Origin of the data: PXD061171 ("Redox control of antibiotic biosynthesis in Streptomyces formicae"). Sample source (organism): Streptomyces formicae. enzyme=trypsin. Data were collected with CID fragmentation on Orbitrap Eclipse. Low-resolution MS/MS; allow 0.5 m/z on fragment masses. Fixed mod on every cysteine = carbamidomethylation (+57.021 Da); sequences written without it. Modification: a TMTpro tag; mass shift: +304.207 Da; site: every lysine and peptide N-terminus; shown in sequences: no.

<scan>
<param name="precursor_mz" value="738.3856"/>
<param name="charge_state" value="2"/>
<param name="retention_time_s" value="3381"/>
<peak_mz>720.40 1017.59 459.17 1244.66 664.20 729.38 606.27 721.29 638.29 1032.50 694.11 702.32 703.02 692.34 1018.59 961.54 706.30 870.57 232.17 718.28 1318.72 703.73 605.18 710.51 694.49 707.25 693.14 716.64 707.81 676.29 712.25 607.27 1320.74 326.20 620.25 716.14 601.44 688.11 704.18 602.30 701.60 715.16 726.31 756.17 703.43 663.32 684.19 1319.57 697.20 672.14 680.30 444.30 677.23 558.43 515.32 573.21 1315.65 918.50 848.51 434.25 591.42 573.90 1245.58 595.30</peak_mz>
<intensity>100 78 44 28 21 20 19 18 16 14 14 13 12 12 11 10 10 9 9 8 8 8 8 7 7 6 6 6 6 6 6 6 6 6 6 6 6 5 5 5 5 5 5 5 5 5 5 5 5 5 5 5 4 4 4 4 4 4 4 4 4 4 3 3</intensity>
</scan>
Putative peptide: EGDELIAPDGR (prob. 90%)
Formula: C56[13C]7H103N15[15N]2O23 | Calculated mass: 1474.7588 Da | Error: -1.5 ppm | Bond coverage: 6 of 10 | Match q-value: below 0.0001 | From protein: 2-hydroxyhepta-2,4-diene-1,7-dioate isomerase (KY5_2588c, A0A291Q7V5) | Order not shown by the fragments: G2-D3, E4-L5, P8-D9, G10-R11
Identified fragments:
y2: 232.17
y4: 444.30
y5: 515.32
y8: 870.57
b1: 434.25
b3: 606.27
b5: 848.51
b6: 961.54
b7: 1032.50
b9: 1244.66
p-H2O 2+: 729.38
b3 isotope: 607.27
b9 isotope: 1245.58